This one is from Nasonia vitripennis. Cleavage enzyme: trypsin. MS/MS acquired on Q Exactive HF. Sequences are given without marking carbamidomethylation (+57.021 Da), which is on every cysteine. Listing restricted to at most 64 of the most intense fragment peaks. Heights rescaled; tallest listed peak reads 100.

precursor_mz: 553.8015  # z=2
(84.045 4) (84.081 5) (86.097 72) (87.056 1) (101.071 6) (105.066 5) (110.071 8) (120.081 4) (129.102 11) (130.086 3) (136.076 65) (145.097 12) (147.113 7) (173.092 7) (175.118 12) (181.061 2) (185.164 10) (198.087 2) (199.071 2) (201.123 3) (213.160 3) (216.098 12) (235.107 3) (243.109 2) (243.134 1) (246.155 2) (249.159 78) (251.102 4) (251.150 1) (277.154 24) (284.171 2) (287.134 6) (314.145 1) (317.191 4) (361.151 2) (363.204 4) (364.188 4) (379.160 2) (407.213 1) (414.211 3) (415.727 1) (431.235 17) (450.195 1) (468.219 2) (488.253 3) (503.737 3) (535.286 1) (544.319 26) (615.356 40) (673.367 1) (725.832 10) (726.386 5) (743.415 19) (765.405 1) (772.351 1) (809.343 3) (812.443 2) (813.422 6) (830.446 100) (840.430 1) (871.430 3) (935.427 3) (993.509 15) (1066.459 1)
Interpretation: IYSQAINAAR
Confidence in the match: 99%
Chemical formula: C48H79N15O15
Explained intensity: 81%
Backbone bonds with an ion: 9 of 9
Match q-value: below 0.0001
Organism: Nasonia vitripennis
Order not fixed by the main ion series: none
Assignments: 175.118 = y1+, 246.155 = y2+, 317.191 = y3+, 431.235 = y4+, 544.319 = y5+, 615.356 = y6+, 743.415 = y7+, 830.446 = y8+, 415.727 = y8++, 993.509 = y9+, 277.154 = b2+, 364.188 = b3+, 414.211 = y4-NH3+, 726.386 = y7-NH3+, 812.443 = y8-H2O+, 813.422 = y8-NH3+, 407.213 = y8-NH3++, 488.253 = y9-H2O++, 249.159 = a2+, 198.087 = internal-SQ-H2O, 216.098 = internal-SQ, 251.102 = internal-YS, 287.134 = internal-SQA, 361.151 = internal-YSQ-H2O, 379.160 = internal-YSQ, 450.195 = internal-YSQA, 84.045 = Imm-Q-NH3, 86.097 = Imm-L/I, 87.056 = Imm-N, 101.071 = Imm-Q, 136.076 = Imm-Y